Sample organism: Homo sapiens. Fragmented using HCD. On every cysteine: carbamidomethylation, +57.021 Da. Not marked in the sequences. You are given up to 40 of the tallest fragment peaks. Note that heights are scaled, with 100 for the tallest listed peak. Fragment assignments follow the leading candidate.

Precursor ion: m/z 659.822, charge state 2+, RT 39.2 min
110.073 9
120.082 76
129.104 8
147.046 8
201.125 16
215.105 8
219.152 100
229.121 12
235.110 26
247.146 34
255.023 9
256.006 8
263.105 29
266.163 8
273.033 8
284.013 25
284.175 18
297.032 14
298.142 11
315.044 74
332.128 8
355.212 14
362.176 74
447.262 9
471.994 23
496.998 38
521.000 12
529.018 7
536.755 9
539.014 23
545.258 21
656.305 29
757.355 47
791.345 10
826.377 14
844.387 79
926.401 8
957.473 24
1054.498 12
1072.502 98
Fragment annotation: y2 284.175, y3 355.212, y6 656.305, y7 757.355, y8 844.387, y9 957.473, y10 1072.502, y10++ 536.755, b2 247.146, b3 362.176, y1-H2O 129.104, y2-H2O 266.163, y8-H2O 826.377, y10-H2O 1054.498, a2 219.152, internal LS 201.125, internal VD 215.105, internal DL 229.121, imm H 110.073, imm F 120.082
Best candidate: FVDLSTGEDAHK [almost certain, 99%]
Calculated mass: 1317.6201 Da
Bond coverage: 7 of 11
Protein match: Translation initiation factor eIF2 assembly protein (CDC123, O75794)
Location: 310-321
Protein's organism: Homo sapiens